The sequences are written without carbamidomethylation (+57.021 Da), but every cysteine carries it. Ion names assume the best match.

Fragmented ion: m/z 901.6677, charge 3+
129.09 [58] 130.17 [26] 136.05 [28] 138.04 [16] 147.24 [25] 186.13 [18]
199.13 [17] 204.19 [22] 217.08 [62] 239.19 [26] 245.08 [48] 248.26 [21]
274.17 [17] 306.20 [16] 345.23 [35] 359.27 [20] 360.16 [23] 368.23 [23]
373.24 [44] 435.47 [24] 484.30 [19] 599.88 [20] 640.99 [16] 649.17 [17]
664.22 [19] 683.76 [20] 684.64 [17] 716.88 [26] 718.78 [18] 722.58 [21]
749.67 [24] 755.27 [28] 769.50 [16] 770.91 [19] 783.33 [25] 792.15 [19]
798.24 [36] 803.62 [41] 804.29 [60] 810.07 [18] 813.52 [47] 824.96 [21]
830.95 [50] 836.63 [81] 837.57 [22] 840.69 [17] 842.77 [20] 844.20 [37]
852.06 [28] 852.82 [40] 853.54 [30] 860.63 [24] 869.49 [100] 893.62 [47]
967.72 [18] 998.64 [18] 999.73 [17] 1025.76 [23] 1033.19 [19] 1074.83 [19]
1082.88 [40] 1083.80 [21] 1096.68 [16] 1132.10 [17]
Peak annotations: no ion series assigned
Peptide call: unknown
Precursor neutral mass: 2701.981 Da

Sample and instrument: Sample source (organism): Homo sapiens. Sample details: material: fresh frozen brain tissue; clinical group: normal brain. Acquisition was done on Orbitrap Fusion Lumos. Fragment masses are of low resolution, good to about 0.5 m/z.